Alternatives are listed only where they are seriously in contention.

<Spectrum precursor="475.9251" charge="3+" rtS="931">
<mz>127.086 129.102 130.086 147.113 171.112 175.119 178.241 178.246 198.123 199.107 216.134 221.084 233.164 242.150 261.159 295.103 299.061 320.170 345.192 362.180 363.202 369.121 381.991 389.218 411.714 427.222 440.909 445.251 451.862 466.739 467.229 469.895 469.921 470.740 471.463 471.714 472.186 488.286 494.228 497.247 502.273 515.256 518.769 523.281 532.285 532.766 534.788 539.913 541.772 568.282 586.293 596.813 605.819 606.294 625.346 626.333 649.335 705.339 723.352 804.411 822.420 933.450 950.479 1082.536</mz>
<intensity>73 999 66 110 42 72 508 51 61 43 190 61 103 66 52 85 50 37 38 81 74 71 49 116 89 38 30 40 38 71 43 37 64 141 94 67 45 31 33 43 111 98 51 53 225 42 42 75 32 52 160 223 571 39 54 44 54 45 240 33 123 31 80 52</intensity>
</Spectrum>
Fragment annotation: 147.113 y1 +K, 515.256 y5, 586.293 y6 +A, 723.352 y7 +H, 362.180 y7++, 822.420 y8 +V, 411.714 y8++, 950.479 y9 +Q, 532.285 y10++ +L, 605.819 y11++ +F, 216.134 b2 +SK, 363.202 b3 +F, 129.102 y1-H2O, 130.086 y1-NH3, 497.247 y5-H2O, 568.282 y6-H2O, 705.339 y7-H2O, 804.411 y8-H2O, 933.450 y9-NH3, 466.739 y9-H2O++, 467.229 y9-NH3++, 523.281 y10-H2O++, 596.813 y11-H2O++, 198.123 b2-H2O, 199.107 b2-NH3, 345.192 b3-H2O, 469.921 parent-H2O+++, 233.164 internal FL-CO, 242.150 internal LQ, 261.159 internal FL, 389.218 internal FLQ, 488.286 internal FLQV
Proposed sequence: SKFLQVHASSGHK (99%)
Modifications: none | Formula: C63H100N20O18 | Monoisotopic mass: 1424.7524 Da | From protein: Protein pelota homolog (PELO, Q9BRX2) | Species: Homo sapiens | Neutral mass: 1424.753 Da

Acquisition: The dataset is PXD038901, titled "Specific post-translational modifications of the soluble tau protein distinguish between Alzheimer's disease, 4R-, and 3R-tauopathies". Species of origin: Homo sapiens. Conditions of this sample: material: post mortem brain cortex. Proteins were subjected to digestion with trypsin. Precursors were fragmented using HCD; instrument: Orbitrap Fusion Lumos.